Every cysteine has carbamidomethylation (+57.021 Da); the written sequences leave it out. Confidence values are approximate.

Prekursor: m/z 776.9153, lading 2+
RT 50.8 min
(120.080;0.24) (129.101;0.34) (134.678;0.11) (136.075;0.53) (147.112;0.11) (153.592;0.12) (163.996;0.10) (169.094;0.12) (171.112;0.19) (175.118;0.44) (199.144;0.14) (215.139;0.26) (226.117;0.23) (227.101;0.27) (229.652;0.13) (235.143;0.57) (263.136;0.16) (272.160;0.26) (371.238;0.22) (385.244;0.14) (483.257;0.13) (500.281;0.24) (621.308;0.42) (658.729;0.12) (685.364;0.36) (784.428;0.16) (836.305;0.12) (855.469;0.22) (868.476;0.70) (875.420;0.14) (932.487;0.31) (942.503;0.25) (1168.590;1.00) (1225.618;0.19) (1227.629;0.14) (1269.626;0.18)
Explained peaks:
- b2, 171.112
- y1, 175.118
- internal-IT, 215.139
- internal-QP, 226.117
- internal-PE, 227.101
- internal-GIT, 272.160
- b4, 385.244
- y4-NH3, 483.257
- y4, 500.281
- y6, 685.364
- y7, 784.428
- y8, 855.469
- b9, 868.476
- y9, 942.503
- y11, 1168.590
- y12, 1269.626
Proposed peptides:
* LGITPESAVGQPVER - 0.99
Elemental formula: C67H113N19O23; Theoretical neutral mass: 1551.8257 Da; Precursor mass error: -6.2 ppm; Intensity explained: 54%; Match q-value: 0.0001

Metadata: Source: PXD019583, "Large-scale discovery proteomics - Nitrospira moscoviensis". The sample originates from Nitrospira moscoviensis. Conditions of this sample: run type: fraction series; strain: M-1; genome: NZ_CP011801.1; material: cells; medium: NOB mineral salts medium with nitrite; setting: membrane bioreactor, steady state; extract: soluble protein fraction, high pH reversed-phase fractionated; fraction: high pH fraction 4. Proteins were digested with trypsin. Spectra from Q Exactive.